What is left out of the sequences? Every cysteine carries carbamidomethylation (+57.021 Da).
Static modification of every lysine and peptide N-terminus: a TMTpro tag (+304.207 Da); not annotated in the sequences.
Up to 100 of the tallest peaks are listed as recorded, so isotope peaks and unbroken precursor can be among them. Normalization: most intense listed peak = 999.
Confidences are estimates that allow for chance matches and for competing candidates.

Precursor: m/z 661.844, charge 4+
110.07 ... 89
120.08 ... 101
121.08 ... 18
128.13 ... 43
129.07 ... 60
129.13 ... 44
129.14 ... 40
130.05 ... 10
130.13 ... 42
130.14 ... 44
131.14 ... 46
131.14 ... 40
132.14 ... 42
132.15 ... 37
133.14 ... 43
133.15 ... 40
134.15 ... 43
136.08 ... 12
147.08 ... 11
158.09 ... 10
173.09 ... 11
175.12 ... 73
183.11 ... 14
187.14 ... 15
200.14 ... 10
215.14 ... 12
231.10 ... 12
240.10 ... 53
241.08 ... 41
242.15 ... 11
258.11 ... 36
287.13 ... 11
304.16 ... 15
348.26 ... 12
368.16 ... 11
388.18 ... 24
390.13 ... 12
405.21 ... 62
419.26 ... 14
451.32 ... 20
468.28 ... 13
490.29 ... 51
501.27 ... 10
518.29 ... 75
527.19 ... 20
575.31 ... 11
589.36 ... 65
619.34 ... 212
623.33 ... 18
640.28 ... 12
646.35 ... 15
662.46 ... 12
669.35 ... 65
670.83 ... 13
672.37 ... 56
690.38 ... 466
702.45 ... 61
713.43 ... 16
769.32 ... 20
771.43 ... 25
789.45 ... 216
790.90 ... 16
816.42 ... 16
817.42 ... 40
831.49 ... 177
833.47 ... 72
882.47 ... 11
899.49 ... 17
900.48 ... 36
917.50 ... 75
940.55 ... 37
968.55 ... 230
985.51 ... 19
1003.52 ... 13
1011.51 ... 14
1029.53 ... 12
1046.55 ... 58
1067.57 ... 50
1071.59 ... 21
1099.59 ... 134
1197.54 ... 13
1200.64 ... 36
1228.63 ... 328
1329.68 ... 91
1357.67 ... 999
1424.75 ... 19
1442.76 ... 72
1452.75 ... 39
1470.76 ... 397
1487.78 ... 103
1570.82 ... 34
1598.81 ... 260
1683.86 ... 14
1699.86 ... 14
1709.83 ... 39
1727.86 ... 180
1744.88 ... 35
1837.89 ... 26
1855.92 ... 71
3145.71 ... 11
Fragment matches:
y(1) +R 175.12
y(2) +E 304.16
y(3) +T 405.21
y(4) +L 518.29
y(5) +T 619.34
y(6) +A 690.38
y(7) +V 789.45
y(8) +Q 917.50
y(9) +E 1046.55
b(1) +N 419.26
b(2) +A 490.29
b(3) +V 589.36
b(4) +L 702.45
b(5) +E 831.49
b(6) +H 968.55
b(7) +M 1099.59
b(8) +E 1228.63
b(9) +E 1357.67
b(10) +L 1470.76
b(11) +Q 1598.81
b(12) +E 1727.86
b(13) +Q 1855.92
y(1)-NH3 158.09
y(2)-NH3 287.13
y(3)-NH3 388.18
y(4)-NH3 501.27
y(6)-H2O 672.37
y(7)-H2O 771.43
y(8)-H2O 899.49
y(8)-NH3 900.48
y(9)-NH3 1029.53
b(10)-H2O 1452.75
b(11)-H2O++ 790.90
b(12)-H2O 1709.83
a(6) 940.55
a(7) 1071.59
a(8) 1200.64
a(9) 1329.68
a(10) 1442.76
a(11) 1570.82
a(12) 1699.86
int AT 173.09
int TL-CO 187.14
int TL 215.14
int TE 231.10
int QE-H2O 240.10
int LQ 242.15
int QE 258.11
int MEE 390.13
int EHME 527.19
imm(H) 110.07
tag reporter 128.13
tag reporter 129.13
tag reporter 129.14
tag reporter 130.13
tag reporter 130.14
tag reporter 131.14
tag reporter 131.14
tag reporter 132.14
tag reporter 132.15
tag reporter 133.14
tag reporter 133.15
tag reporter 134.15
Peptide: NAVLEHMEELQEQVATLTER
Estimated probability: 99%
Competing matches: n/a
Modified residues: only the fixed ones; Elemental formula: C106[13C]7H187N29[15N]2O39S; Calculated monoisotopic mass: 2643.3499 Da; Intensity explained: 85%; Backbone bonds with an ion: 19 of 19; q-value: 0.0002; Source protein: Formin-like 1 (Fmnl1, A0A8I5ZYX6); Residues: 400-419; Protein's organism: Rattus norvegicus; Measured neutral mass: 2643.347 Da; Order not shown by the fragments: none

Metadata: Species: Rattus norvegicus. Sample details: material: hippocampus; time: aged (70 weeks old at start); tmt mix: ethanol gavage and water gavage rats; fraction: 21. Digested with trypsin. Acquisition instrument: Q Exactive HF.